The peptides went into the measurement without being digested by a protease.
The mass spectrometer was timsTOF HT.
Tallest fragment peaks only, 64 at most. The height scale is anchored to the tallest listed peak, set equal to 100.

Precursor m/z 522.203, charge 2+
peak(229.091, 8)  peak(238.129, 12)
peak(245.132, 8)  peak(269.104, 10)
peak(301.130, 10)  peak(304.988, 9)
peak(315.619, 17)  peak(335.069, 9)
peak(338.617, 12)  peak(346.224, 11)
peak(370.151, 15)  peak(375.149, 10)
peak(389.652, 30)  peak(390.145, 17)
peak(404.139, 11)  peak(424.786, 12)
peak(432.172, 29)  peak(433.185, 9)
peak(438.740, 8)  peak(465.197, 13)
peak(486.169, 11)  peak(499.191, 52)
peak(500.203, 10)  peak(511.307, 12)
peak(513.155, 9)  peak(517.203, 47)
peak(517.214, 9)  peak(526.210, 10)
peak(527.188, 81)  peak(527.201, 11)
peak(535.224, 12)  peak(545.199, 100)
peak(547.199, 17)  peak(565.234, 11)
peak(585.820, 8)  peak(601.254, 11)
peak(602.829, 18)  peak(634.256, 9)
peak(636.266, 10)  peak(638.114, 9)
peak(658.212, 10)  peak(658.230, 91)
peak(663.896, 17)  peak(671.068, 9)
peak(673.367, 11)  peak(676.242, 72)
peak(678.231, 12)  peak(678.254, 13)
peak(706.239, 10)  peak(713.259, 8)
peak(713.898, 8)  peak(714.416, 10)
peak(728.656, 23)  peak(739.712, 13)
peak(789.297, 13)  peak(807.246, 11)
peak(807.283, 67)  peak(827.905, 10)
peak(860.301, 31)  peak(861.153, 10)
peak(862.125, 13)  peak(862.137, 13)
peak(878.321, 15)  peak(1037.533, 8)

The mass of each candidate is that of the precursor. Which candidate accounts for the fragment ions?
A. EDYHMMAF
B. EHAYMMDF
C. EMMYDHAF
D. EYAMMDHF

Option A, EDYHMMAF. Matched ions (b and y): 5 for A, 1 for B, 3 for C and 1 for D.

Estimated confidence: 0.98
Explained peaks:
- internal YH, 301.130
- internal YHM, 432.172
- a4, 517.203
- b4-H2O, 527.188
- b4, 545.199
- internal DYHM, 547.199
- y5, 636.266
- b5-H2O, 658.230
- b5, 676.242
- b6, 807.283
- b7, 878.321